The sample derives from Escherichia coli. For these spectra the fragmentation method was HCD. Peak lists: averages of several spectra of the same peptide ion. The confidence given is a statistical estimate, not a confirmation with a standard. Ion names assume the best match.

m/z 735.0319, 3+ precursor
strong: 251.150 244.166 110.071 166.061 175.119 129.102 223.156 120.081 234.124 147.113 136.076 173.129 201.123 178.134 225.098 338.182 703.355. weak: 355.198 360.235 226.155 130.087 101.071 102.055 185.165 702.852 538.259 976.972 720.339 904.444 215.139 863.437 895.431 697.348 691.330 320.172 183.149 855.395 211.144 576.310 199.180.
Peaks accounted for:
m/z 175.119: y1
m/z 360.235: y3
m/z 576.310: y5
m/z 691.330: y6
m/z 895.431: y8
m/z 976.972: y17++
m/z 251.150: b2
m/z 223.156: a2
m/z 338.182: a3
m/z 101.071: immonium Q
m/z 102.055: immonium E
m/z 110.071: immonium H
m/z 120.081: immonium F
First choice: LHN(+0.98)IEQQLLSMFGDTDGKR (0.90)
Modified residues: deamidation on N3; Elemental formula: C94H151N27O32S; Calculated monoisotopic mass: 2202.0739 Da; Cleavages seen: 6 of 18; Source protein: Dye-decolorizing peroxidase YfeX (yfeX, P76536); Position in protein: 255-273; Organism: Escherichia coli